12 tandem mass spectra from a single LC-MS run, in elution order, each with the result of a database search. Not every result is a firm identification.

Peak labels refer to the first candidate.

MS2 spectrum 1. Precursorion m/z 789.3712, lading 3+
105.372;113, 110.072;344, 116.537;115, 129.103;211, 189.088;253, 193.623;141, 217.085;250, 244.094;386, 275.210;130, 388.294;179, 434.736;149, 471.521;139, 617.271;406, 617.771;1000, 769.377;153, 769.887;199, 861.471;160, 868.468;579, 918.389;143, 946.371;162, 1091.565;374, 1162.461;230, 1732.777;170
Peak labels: 275.210 [y2 +KK], 388.294 [y3 +I], 861.471 [y7], 1091.565 [y9 +TE], 217.085 [b2 +SE], 918.389 [b8], 1162.461 [b10 +ED], 129.103 [y1-H2O], 189.088 [a2]
Matches:
* SEESKENNEDLTEEQSEIKK (probable)
Modified residues: none; Molecular formula: C95H156N26O44; Bonds covered: 7 of 19; Protein's organism: Saccharomyces cerevisiae

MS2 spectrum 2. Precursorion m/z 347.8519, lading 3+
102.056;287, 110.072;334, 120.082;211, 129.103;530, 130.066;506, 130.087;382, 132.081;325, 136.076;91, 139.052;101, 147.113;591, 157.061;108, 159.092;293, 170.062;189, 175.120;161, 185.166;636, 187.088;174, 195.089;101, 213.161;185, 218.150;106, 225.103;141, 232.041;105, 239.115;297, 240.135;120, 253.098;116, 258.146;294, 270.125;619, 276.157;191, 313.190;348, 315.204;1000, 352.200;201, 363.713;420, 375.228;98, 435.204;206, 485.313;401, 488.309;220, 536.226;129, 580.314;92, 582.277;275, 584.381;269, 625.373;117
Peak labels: 147.113 [y1 +K], 276.157 [y2 +E], 375.228 [y3 +V], 488.309 [y4 +L], 625.373 [y5 +H], 313.190 [y5^2], 363.713 [y6^2 +T], 129.103 [y1-H2O], 130.087 [y1-NH3], 258.146 [y2-H2O], 130.066 [y2-NH3^2], 536.226 [b4-H2O], 102.056 [a1], 352.200 [THL internal], 110.072 [H immonium], 159.092 [W immonium]
Matches:
* EWTHLVEK (confident)
Modified residues: none; Molecular formula: C48H72N12O14; Bonds covered: 6 of 7; Protein's organism: Saccharomyces cerevisiae

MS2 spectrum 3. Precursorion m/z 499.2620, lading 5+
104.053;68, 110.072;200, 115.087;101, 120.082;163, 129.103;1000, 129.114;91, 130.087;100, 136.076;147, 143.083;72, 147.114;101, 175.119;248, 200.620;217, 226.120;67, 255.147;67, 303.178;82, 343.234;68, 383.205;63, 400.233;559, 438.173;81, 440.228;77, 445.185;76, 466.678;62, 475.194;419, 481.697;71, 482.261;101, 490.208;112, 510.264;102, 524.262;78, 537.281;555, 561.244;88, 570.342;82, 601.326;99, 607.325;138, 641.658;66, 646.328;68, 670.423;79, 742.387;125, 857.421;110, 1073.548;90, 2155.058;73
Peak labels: 175.119 [y1 +R], 303.178 [y2 +Q], 400.233 [y3 +P], 200.620 [y3^2], 570.342 [y5 +GL], 742.387 [y7 +GD], 440.228 [y8^2 +H], 1073.548 [y10 +PP], 537.281 [y10^2], 601.326 [y11^2 +K], 524.262 [b9^2], 646.328 [b11^2 +ML], 641.658 [b17^3], 383.205 [y3-NH3], 226.120 [PQ internal], 561.244 [PPHGDG internal], 104.053 [M immonium], 110.072 [H immonium], 120.082 [F immonium], 129.114 [R immonium]
Matches:
* LKDKDGNEFMLKPPHGDGLPQR (probable)
Modified residues: none; Molecular formula: C109H174N32O33S; Bonds covered: 9 of 21; Protein's organism: Saccharomyces cerevisiae

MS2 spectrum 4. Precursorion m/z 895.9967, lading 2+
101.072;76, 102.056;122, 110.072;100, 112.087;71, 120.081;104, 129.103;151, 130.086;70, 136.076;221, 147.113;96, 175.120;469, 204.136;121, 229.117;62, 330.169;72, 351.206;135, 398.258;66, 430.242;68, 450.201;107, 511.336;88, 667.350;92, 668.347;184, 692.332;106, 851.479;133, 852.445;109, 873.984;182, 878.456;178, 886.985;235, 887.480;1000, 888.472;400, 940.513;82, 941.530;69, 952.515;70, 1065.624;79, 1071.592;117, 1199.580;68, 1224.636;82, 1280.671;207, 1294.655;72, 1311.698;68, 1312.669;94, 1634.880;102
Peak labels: 175.120 [y1 +R], 940.513 [y8], 1280.671 [y11 +PNE], 1634.880 [y14 +LQL], 398.258 [b3 +RLQ], 511.336 [b4 +L], 851.479 [b7 +PNE], 1065.624 [b9 +LT], 886.985 [precursor-H2O^2], 887.480 [precursor-NH3^2], 101.072 [Q immonium], 102.056 [E immonium], 112.087 [R-NH3 immonium], 136.076 [Y immonium]
Matches:
* RLQLPNELTYSTLSR (probable)
Modified residues: none; Molecular formula: C78H131N23O25; Bonds covered: 6 of 14; Protein's organism: Saccharomyces cerevisiae

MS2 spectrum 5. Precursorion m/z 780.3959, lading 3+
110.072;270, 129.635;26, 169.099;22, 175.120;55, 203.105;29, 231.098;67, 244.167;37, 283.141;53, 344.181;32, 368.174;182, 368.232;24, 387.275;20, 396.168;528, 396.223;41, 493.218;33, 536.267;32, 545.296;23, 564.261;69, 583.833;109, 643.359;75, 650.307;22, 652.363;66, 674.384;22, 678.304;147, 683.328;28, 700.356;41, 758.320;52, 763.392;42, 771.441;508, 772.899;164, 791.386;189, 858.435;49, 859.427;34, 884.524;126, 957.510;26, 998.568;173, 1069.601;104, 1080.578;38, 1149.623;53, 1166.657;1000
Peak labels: 244.167 [y2 +PK], 545.296 [y5 +TEA], 858.435 [y8 +NAQ], 957.510 [y9 +V], 231.098 [b2 +TE], 344.181 [b3 +I], 700.356 [b6 +IEN], 683.328 [b6-NH3], 203.105 [a2]
Matches:
* TEIIENPVVEEEVNAQTEAPK (probable)
Modified residues: none; Molecular formula: C100H163N25O39; Bonds covered: 7 of 20; Protein's organism: Saccharomyces cerevisiae

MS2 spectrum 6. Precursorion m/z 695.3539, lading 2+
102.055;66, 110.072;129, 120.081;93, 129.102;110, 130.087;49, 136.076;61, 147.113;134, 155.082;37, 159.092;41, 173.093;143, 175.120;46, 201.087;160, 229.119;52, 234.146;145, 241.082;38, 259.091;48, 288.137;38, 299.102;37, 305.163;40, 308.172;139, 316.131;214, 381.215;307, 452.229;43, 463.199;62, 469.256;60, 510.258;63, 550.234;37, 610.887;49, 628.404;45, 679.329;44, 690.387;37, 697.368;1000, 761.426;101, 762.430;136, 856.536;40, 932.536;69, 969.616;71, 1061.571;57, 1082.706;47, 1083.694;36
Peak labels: 147.113 [y1 +K], 690.387 [y6], 761.426 [y7 +A], 381.215 [y7^2], 201.087 [b2 +AE], 129.102 [y1-H2O], 130.087 [y1-NH3], 173.093 [a2], 102.055 [E immonium]
Matches:
* AEEEGIAAVEMLK (probable)
Modified residues: none; Molecular formula: C59H100N14O22S; Bonds covered: 4 of 12; Protein's organism: Saccharomyces cerevisiae

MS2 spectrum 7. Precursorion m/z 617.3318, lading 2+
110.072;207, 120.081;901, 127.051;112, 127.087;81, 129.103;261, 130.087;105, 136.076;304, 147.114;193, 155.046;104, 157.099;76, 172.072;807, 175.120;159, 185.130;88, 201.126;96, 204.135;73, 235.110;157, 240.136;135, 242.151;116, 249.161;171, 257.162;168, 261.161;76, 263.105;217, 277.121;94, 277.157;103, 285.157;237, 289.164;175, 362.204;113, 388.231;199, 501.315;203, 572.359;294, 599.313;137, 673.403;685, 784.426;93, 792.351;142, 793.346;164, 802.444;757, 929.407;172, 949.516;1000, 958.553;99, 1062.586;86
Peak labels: 175.120 [y1 +R], 289.164 [y3 +GG], 388.231 [y4 +V], 501.315 [y5 +I], 572.359 [y6 +A], 673.403 [y7 +T], 802.444 [y8 +E], 949.516 [y9 +F], 1062.586 [y10 +I], 172.072 [b2 +GN], 285.157 [b3 +I], 784.426 [y8-H2O], 155.046 [b2-NH3], 257.162 [a3], 129.103 [VG-CO internal], 157.099 [VG internal], 185.130 [AI internal], 261.161 [IF internal], 277.121 [FE internal], 120.081 [F immonium]
Matches:
* GNIFETAIVGGR (probable)
Modified residues: none; Molecular formula: C54H88N16O17; Bonds covered: 9 of 11; Protein's organism: Saccharomyces cerevisiae

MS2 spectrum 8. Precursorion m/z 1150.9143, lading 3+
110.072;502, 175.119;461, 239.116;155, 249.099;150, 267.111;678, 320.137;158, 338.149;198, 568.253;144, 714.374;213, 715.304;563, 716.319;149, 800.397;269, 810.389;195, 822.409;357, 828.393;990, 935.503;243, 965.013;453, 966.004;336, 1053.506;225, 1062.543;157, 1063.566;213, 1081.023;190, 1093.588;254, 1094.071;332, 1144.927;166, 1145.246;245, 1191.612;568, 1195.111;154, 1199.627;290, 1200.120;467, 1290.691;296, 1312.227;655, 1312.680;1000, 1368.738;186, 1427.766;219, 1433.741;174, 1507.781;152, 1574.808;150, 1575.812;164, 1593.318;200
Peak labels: 175.119 [y1 +R], 822.409 [y7], 935.503 [y8 +L], 1063.566 [y9 +Q], 1191.612 [y10 +Q], 1290.691 [y11 +V], 1427.766 [y12 +H], 714.374 [y12^2], 1574.808 [y13 +F], 965.013 [y17^2], 1093.588 [y19^2 +KE], 1199.627 [y21^2 +PD], 1368.738 [y24^2 +LPQ], 267.111 [b2 +HE], 338.149 [b3 +A], 715.304 [b6 +TFE], 828.393 [b7 +L], 1053.506 [b9 +PQ], 810.389 [b14^2], 1081.023 [b19^2], 249.099 [b2-H2O], 320.137 [b3-H2O], 568.253 [b5-H2O], 239.116 [a2], 800.397 [a7], 1144.927 [precursor-H2O^3], 1145.246 [precursor-NH3^3], 110.072 [H immonium], 1200.120 [y21^2 iso1], 1575.812 [y13 iso1]
Matches:
* HEATFELPQPDKEPGTVFHVQQLGFTLNDR (confident)
Modified residues: none; Molecular formula: C155H232N42O48; Bonds covered: 16 of 29; Protein's organism: Saccharomyces cerevisiae

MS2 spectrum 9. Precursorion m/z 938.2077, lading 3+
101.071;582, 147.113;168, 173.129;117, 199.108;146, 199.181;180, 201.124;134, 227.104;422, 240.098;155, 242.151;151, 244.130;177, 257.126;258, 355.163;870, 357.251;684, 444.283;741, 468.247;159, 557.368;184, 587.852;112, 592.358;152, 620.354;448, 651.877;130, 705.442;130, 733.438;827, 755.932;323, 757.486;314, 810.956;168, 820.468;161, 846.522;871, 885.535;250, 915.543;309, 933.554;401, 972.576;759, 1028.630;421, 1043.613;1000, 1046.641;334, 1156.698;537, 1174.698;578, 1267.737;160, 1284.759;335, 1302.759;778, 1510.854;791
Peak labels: 147.113 [y1 +K], 357.251 [y3 +PL], 444.283 [y4 +S], 557.368 [y5 +L], 757.486 [y7 +SL], 972.576 [y9 +SQ], 1043.613 [y10 +A], 1156.698 [y11 +L], 1284.759 [y12 +Q], 1510.854 [y14 +PE], 755.932 [y14^2], 620.354 [b5], 733.438 [b6 +I], 846.522 [b7 +I], 933.554 [b8 +S], 1046.641 [b9 +L], 1174.698 [b10 +Q], 587.852 [b10^2], 1302.759 [b11 +Q], 651.877 [b11^2], 1267.737 [y12-NH3], 810.956 [y15-H2O^2], 915.543 [b8-H2O], 1028.630 [b9-H2O], 199.181 [a2], 592.358 [a5], 705.442 [a6], 173.129 [IS-CO internal], 199.108 [PE-CO internal], 201.124 [IS internal], 227.104 [PE internal], 242.151 [LQ internal], 257.126 [QQ internal], 355.163 [QPE internal], 468.247 [PEQL internal], 101.071 [Q immonium]
Matches:
* LLQQHIISLQQPEQLASQSLLSPLK (confident)
Modified residues: none; Molecular formula: C126H214N34O38; Bonds covered: 16 of 24; Protein's organism: Saccharomyces cerevisiae

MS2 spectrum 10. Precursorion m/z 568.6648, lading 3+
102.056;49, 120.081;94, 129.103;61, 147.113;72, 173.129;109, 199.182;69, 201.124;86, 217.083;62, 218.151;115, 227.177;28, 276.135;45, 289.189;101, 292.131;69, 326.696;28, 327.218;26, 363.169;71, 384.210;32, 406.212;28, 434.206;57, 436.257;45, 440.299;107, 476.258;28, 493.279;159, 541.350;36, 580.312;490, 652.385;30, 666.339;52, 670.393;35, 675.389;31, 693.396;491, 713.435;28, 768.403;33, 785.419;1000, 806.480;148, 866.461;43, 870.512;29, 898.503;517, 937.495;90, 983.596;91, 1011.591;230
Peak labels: 147.113 [y1 +K], 218.151 [y2 +A], 289.189 [y3 +A], 436.257 [y4 +F], 493.279 [y5 +G], 580.312 [y6 +S], 693.396 [y7 +L], 806.480 [y8 +L], 327.218 [b3 +RGI], 440.299 [b4 +L], 670.393 [b6 +ET], 785.419 [b7 +D], 898.503 [b8 +L], 1011.591 [b9 +L], 129.103 [y1-H2O], 201.124 [y2-NH3], 476.258 [y5-NH3], 675.389 [y7-H2O], 652.385 [b6-H2O], 326.696 [b6-H2O^2], 384.210 [b7-H2O^2], 870.512 [a8], 983.596 [a9], 199.182 [IL-CO internal], 217.083 [TD internal], 227.177 [IL internal], 276.135 [GFA internal], 292.131 [SGF internal], 363.169 [SGFA internal], 102.056 [E immonium], 120.081 [F immonium]
Matches:
* RGILETDLLLSGFAAK (confident)
Modified residues: none; Molecular formula: C77H130N20O23; Bonds covered: 12 of 15; Protein's organism: Saccharomyces cerevisiae

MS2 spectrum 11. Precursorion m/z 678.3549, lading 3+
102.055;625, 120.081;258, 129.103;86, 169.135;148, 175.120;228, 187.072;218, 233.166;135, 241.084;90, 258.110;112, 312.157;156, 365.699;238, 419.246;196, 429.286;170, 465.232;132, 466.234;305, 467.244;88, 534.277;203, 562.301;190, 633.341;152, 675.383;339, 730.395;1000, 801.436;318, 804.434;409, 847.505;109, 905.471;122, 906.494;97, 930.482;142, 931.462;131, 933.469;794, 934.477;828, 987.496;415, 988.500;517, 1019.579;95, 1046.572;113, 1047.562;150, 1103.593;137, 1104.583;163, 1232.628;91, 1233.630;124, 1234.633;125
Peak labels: 175.120 [y1 +R], 419.246 [y3 +LM], 534.277 [y4 +D], 633.341 [y5 +V], 730.395 [y6 +P], 365.699 [y6^2], 801.436 [y7 +A], 930.482 [y8 +E], 987.496 [y9 +G], 562.301 [b4], 675.383 [b5 +L], 804.434 [b6 +E], 933.469 [b7 +E], 467.244 [b7^2], 1046.572 [b8 +L], 1103.593 [b9 +G], 1232.628 [b10 +E], 187.072 [GE internal], 258.110 [GEA internal], 312.157 [PVD internal], 102.055 [E immonium], 934.477 [b7 iso1], 988.500 [y9 iso1], 1233.630 [b10 iso1], 1234.633 [b10 iso2]
Matches:
* REYLLEELGEAPVDLMR (confident)
Modified residues: none; Molecular formula: C89H145N23O29S; Bonds covered: 12 of 16; Protein's organism: Saccharomyces cerevisiae

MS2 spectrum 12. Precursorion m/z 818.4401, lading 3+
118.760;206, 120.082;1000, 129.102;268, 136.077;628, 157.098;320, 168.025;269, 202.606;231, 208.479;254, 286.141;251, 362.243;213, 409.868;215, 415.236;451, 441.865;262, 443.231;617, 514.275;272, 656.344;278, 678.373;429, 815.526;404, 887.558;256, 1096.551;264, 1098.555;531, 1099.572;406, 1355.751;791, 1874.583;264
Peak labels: 815.526 [y7], 1355.751 [y12], 678.373 [y12^2], 443.231 [b4], 514.275 [b5 +A], 1098.555 [b10], 129.102 [y1-H2O], 415.236 [a4], 120.082 [F immonium]
Matches:
* [Gln->pyro-Glu]-QAFLADQNKVPENEAILLDTLK (possible)

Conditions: In terms of species, the sample is from Saccharomyces cerevisiae. Experimental condition: material: mitochondria; genotype: wild type; method: Orbitrap Exploris 480, DDA positive mode. Cleavage enzyme: trypsin. Precursor fragmentation: HCD.